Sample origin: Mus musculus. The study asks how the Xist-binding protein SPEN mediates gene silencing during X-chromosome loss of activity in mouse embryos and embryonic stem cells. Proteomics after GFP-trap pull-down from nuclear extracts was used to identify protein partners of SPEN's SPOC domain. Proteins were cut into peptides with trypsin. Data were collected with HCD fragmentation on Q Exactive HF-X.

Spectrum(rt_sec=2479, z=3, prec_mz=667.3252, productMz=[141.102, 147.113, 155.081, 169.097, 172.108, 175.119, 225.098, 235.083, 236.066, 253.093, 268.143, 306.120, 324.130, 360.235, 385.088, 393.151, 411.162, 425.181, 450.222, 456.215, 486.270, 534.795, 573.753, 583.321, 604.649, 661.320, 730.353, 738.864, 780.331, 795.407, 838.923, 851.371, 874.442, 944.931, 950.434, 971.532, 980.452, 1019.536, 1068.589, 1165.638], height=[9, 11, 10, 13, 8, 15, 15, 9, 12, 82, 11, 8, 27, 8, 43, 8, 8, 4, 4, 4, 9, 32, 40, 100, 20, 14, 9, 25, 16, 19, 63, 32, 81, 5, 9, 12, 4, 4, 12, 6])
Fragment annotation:
175.119	y1
225.098	a2
235.083	b2-H2O
253.093	b2
306.120	b3-H2O
324.130	b3
393.151	b4-H2O
411.162	b4
661.320	p-H2O+++
730.353	y13-NH3++
738.864	y13++
795.407	y14++
838.923	y15++
874.442	y16++
Plausible peptides:
1. DHASIQMNVAEVDRTTGR - good
PTMs: none
Formula: C80H134N28O30S
Calculated monoisotopic mass: 1998.9541 Da
Error: -0.2 ppm
Explained intensity: 47%
Bond coverage: 5 of 17
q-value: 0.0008
Observed mass: 1998.954 Da